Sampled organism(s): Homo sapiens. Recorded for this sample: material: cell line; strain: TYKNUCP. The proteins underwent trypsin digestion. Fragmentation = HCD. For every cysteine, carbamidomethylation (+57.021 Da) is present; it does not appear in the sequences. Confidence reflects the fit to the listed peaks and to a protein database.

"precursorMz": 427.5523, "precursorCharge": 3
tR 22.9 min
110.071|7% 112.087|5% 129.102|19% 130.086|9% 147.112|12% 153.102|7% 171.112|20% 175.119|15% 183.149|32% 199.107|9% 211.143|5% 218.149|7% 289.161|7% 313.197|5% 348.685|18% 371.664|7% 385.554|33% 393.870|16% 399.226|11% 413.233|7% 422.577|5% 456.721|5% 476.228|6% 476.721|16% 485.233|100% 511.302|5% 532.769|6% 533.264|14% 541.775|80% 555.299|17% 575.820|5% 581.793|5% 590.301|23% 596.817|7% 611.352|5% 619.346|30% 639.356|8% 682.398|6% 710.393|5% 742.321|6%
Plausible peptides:
1. TPIGTDRNHNR (0.99)
Share of listed intensity explained: 64%
Bonds covered: 7 of 10
Protein: Tyrosine-protein kinase BAZ1B (BAZ1B, Q9UIG0)
Organism: Homo sapiens
Observed mass: 1279.635 Da
Stretches of unproven order: T5-D6, R7-H9
Interpreted peaks: imm(H) = 110.07 | imm(R-NH3) = 112.09 | a2 = 171.11 | y1 = 175.12 | int. PI-CO = 183.15 | b2 = 199.11 | int. PI = 211.14 | y2 = 289.16 | y5++ = 348.69 | y10+++ = 393.87 | y7++ = 456.72 | y8-H2O++ = 476.23 | y8-NH3++ = 476.72 | y8++ = 485.23 | y9-H2O++ = 532.77 | y9-NH3++ = 533.26 | y9++ = 541.78 | y10-NH3++ = 581.79 | y10++ = 590.30